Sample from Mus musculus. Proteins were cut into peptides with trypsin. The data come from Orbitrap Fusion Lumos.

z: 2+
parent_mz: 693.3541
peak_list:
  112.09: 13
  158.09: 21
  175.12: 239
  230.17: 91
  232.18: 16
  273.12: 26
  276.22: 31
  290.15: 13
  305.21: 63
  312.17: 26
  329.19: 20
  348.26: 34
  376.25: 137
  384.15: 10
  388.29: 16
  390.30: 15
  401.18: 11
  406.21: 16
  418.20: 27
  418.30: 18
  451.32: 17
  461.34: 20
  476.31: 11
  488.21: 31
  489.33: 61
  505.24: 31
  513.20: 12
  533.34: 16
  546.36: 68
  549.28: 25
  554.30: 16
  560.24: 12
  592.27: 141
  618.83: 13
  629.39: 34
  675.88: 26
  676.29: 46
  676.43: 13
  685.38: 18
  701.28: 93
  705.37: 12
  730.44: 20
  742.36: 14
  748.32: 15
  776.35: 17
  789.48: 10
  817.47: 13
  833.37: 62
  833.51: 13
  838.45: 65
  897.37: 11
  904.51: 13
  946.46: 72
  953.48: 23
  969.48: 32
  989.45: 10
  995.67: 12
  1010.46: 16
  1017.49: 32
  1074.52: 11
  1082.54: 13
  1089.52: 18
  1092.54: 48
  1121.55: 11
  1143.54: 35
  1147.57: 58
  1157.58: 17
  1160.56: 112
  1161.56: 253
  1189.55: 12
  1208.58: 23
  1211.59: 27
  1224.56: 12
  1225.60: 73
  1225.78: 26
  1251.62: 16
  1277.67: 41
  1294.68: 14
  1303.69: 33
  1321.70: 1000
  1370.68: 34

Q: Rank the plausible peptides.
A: (tmtpro)-ALGM(ox)TSSQDR
Confidence: high

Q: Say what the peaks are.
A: imm. R-17 (112.09); y1-17 (158.09); y1 (175.12); y2-17 (273.12); y2 (290.15); whole tag (305.21); a1 (348.26); b1 (376.25); y3-17 (401.18); y3 (418.20); a2 (461.34); y4-17 (488.21); b2 (489.33); y4 (505.24); b3 (546.36); y5 (592.27); b4-64 (629.39); y6-17 (676.29); b5-64 (730.44); y7-64 (776.35); b6-64 (817.47); y8-64 (833.37); y8 (897.37); b7-64 (904.51); y9-64 (946.46); y9 (1010.46); b9 (1211.59)

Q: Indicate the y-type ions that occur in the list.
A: y1, y2, y3, y4, y5, y8 and y9.

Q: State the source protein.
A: Neurabin-1 (Ppp1r9a, H3BJD6), residues 1227 to 1236.

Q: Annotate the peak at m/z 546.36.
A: At m/z 546.36: b3, corresponding to the first 3 residues (ALG), charge 1+.

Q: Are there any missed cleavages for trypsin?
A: None.